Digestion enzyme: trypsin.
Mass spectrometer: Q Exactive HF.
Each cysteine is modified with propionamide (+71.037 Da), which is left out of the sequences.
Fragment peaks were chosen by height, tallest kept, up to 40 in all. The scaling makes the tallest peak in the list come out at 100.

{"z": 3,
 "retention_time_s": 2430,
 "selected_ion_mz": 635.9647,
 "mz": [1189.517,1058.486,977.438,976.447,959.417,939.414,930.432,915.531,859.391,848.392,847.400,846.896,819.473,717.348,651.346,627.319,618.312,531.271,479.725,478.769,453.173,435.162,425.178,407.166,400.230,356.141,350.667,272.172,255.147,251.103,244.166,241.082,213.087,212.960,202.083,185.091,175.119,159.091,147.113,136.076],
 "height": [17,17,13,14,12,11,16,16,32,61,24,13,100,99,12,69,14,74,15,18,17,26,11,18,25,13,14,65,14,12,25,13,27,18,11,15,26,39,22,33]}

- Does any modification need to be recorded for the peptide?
  Yes, specifically oxidation on M6 and deamidation on N7.

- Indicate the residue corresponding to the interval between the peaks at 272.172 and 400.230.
  gap=128.058; residue=glutamine (Q); residue mass=128.059

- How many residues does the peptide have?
  17 residues.

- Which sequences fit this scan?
  1. KAPSVM[Oxidation]N[Deamidated]GGAQMWMQPR (85%)
2. something unlisted (15%)

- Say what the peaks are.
    175.119 y1 +R
  272.172 y2 +P
  400.230 y3 +Q
  531.271 y4 +M
  717.348 y5 +W
  848.392 y6 +M
  976.447 y7 +Q
  859.391 b9
  930.432 b10 +A
  1058.486 b11 +Q
  1189.517 b12 +M
  255.147 y2-NH3
  350.667 y5-NH3^2
  959.417 y7-NH3
  185.091 internal PS
  159.091 Imm-W

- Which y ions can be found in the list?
  y1, y2, y3, y4, y5, y6 and y7.